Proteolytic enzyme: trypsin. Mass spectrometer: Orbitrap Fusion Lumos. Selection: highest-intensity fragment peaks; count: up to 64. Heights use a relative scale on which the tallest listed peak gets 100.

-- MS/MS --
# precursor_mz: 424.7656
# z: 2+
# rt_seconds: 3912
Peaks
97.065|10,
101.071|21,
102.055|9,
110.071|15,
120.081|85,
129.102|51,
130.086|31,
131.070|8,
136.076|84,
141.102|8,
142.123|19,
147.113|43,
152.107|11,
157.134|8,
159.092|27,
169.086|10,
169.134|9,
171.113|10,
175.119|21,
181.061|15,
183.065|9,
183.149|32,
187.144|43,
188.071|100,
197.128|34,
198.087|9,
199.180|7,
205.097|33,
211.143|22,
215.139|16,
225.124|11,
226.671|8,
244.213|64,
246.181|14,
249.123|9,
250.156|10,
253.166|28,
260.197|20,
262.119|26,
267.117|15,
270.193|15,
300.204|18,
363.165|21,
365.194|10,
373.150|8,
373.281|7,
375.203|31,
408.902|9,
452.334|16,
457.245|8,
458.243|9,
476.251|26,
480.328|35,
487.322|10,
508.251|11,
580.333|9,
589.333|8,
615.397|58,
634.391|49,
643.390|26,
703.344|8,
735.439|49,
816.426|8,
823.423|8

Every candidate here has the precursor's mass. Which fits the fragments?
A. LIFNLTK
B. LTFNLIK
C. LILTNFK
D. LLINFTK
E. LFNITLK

Option B: LTFNLIK. Matched b and y ion counts: 2 for A, 9 for B, 2 for C, 2 for D and 5 for E.

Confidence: confident
Peak labels:
  120.081 imm F
  129.102 y1-H2O+
  130.086 y1-NH3+
  147.113 y1+
  187.144 a2+
  197.128 b2-H2O+
  215.139 b2+
  260.197 y2+
  363.165 internal TFN
  373.281 y3+
  375.203 internal FNL
  458.243 b4-H2O+
  476.251 b4+
  487.322 y4+
  589.333 b5+
  634.391 y5+
  735.439 y6+